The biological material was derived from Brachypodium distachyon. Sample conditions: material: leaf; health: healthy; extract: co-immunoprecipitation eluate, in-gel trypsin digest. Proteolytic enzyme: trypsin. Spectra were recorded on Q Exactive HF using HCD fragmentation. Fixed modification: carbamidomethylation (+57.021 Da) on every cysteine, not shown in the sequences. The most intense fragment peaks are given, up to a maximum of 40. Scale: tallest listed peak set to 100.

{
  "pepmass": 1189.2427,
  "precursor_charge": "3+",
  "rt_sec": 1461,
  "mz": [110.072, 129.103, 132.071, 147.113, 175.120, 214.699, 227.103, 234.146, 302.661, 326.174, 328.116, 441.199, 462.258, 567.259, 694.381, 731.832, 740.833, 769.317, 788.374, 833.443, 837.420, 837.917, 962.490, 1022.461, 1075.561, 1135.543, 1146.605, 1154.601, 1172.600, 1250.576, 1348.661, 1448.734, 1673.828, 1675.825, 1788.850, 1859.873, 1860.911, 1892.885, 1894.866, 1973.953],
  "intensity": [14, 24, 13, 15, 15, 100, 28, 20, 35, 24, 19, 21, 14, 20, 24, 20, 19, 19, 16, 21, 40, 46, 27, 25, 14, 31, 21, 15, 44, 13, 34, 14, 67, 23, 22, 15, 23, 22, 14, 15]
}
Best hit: SQDVHSN[+0.9840]GPVLDETILADPEVSDAIENEKEVSK (0.95)
Modifications: deamidation on N7
Formula: C150H241N39O61
Theoretical neutral mass: 3564.6955 Da
Share of listed intensity explained: 67%
Cleavages seen: 18 of 32
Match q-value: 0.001
Measured neutral mass: 3564.706 Da
Peak identities:
mz,ion
110.072,imm. H
129.103,y1-H2O
147.113,y1
227.103,int(PE)
234.146,y2
326.174,int(PEV)
441.199,int(DPEV)
462.258,y4
567.259,b5
731.832,b14-H2O++
740.833,b14++
769.317,b7
788.374,b15-H2O++
833.443,y7
837.420,y15++
837.917,y15++ 13C
962.490,y8
1022.461,b10
1075.561,y9
1135.543,b11
1146.605,y10
1250.576,b12
1348.661,y12
1673.828,y15
1675.825,y31++
1788.850,y16
1859.873,y17
1892.885,b18